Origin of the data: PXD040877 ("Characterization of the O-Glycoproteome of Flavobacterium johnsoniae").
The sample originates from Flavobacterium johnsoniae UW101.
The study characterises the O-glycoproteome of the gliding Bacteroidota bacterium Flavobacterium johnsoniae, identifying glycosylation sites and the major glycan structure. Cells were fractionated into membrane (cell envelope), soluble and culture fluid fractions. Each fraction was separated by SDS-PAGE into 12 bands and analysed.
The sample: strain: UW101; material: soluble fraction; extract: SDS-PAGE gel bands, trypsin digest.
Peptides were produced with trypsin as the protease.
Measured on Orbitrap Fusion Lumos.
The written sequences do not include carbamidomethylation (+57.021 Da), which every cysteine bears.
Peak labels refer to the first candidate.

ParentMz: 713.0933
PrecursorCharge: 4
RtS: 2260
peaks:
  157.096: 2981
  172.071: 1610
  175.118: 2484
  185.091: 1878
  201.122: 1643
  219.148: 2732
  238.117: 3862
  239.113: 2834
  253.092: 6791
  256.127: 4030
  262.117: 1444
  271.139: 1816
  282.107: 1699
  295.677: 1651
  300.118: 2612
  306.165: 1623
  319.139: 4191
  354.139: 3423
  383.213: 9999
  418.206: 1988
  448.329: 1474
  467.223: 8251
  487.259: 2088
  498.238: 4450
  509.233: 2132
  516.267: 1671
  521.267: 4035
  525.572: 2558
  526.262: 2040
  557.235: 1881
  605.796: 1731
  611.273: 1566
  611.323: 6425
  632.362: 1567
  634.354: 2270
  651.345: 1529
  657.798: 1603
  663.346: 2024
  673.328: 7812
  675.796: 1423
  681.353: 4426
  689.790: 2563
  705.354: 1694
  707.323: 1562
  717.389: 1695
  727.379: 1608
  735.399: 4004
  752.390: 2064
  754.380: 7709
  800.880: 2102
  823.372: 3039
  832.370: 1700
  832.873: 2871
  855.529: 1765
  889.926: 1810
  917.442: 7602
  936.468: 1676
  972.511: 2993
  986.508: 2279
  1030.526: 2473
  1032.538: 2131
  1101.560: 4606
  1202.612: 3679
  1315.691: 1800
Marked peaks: y1 +R at 175.118, y3 +HA at 383.213, y4 +D at 498.238, y5 +I at 611.323, y5 2+ at 306.165, y6 +E[Methyl] at 754.380, y7 +Y at 917.442, y8 +L at 1030.526, y9 +A at 1101.560, y10 +T at 1202.612, y11 +L at 1315.691, b2 +GV at 157.096, int. PSD-H2O at 282.107, int. PSD at 300.118, int. E[Methyl]IDH at 509.233, int. PSDWA at 557.235
Top hit: GVPSDWATHM[Oxidation]IGHELTALYE[Methyl]IDHAR [20%] / GVPSDW[Oxidation]ATHMIGHELTALYE[Methyl]IDHAR [15%]